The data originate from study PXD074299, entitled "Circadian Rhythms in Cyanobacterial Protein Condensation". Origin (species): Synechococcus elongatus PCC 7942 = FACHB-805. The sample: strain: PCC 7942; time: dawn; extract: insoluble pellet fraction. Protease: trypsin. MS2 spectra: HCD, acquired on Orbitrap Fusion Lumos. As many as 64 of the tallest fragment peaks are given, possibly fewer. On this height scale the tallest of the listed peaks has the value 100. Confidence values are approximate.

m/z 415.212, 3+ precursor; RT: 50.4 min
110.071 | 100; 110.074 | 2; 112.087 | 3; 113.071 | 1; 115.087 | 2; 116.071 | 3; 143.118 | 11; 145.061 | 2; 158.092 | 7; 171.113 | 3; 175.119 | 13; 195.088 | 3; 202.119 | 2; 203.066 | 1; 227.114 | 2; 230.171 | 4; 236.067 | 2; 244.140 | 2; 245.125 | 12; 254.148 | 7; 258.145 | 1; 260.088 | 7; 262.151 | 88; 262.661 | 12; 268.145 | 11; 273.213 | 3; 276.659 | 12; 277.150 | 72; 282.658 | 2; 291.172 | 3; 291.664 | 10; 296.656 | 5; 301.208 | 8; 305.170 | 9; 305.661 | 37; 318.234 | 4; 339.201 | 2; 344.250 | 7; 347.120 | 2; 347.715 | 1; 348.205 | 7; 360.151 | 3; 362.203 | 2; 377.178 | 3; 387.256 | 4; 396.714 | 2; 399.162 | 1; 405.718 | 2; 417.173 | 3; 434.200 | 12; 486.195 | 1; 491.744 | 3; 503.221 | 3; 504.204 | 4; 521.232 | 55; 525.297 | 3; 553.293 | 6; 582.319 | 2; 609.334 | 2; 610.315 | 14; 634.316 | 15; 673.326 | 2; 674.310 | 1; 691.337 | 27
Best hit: [TMT6plex]-AN[Deamidated]HGLSGDSR (confidence 98%)
Modified residues: a TMT 6/10/11-plex tag on the N-terminus and deamidation on N2 | Cleavages seen: 8 of 9 | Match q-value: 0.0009 | Observed mass: 1242.614 Da
Peaks accounted for:
- imm H, 110.07
- y2, 262.15
- b3^2, 277.15
- y5, 521.23
- b4^2, 305.66
- y7, 691.34
- y6, 634.32
- b4, 610.32
- y1, 175.12
- y4, 434.20
- y2-17, 245.13
- b3-18^2, 268.15
- int GL-28, 143.12
- b1, 301.21
- y1-17, 158.09
- int SGD, 260.09
- b3, 553.29
- b4-18^2, 296.66
- y5-17, 504.20
- intact tag, 230.17
- int GL, 171.11
- a3, 525.30
- imm R-17, 112.09
- y5-18, 503.22
- y4-17, 417.17
- a1, 273.21
- y3-17, 360.15
- int HG, 195.09
- y3, 377.18
- b8^2, 491.74
- b6-18^2, 396.71
- b5^2, 362.20
- a4, 582.32
- int SG, 145.06
- int SGDS, 347.12
- b6^2, 405.72
- y7-18, 673.33
- y2-18, 244.14
- int GLS, 258.15
- y7-17, 674.31
- int DS, 203.07